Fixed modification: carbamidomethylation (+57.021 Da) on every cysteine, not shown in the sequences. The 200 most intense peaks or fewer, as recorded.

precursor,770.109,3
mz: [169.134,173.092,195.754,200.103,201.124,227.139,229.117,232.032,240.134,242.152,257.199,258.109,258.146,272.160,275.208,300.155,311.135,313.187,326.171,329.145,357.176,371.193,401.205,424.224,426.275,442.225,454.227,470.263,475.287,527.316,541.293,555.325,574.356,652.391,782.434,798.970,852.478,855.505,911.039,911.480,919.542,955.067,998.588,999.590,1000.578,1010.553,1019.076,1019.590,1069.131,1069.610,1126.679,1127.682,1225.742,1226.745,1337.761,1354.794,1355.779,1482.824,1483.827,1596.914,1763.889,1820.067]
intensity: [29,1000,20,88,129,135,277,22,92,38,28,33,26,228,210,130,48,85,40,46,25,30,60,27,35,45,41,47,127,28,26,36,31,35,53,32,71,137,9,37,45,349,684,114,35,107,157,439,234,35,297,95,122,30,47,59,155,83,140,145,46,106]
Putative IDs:
1) TAVEAQLLQEVKPVEVVAEKK, very high
Modifications: none; Chemical formula: C103H178N26O33; Theoretical neutral mass: 2307.3050 Da; Matched intensity: 64%; Backbone bonds with an ion: 10 of 20; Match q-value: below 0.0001; Measured neutral mass: 2307.305 Da
Peak assignments:
b2	173.092
int(AQ)	200.103
int(VE-CO)	201.124
int(VE)	229.117
int(EK-H2O)	240.134
int(QL)	242.152
y2-H2O	257.199
int(QE)	258.109
int(EK)	258.146
b3	272.160
y2	275.208
int(AVE)	300.155
int(EAQ-H2O)	311.135
int(AQL)	313.187
int(PVE)	326.171
int(EAQ)	329.145
int(QEV)	357.176
int(LQE)	371.193
b4	401.205
b5-H2O	454.227
int(LQEV)	470.263
y4	475.287
y10-NH3++	555.325
y5	574.356
y9	998.588
y9 13C	999.590
y18++	1019.076
y10	1126.679
y10 13C	1127.682
y11	1225.742
y11 13C	1226.745
y12-NH3	1337.761
y12	1354.794
y16-NH3	1820.067

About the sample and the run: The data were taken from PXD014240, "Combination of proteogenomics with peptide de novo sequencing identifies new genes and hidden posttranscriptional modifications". The sample originates from Sordaria macrospora. Sample conditions: strain: R19027 (wild type); genotype: wild type; genome: PRJNA391581; material: mycelium; time: 7 days; medium: BMM liquid medium; method: trypsin digestion, pH 8. The peptides result from digestion with trypsin.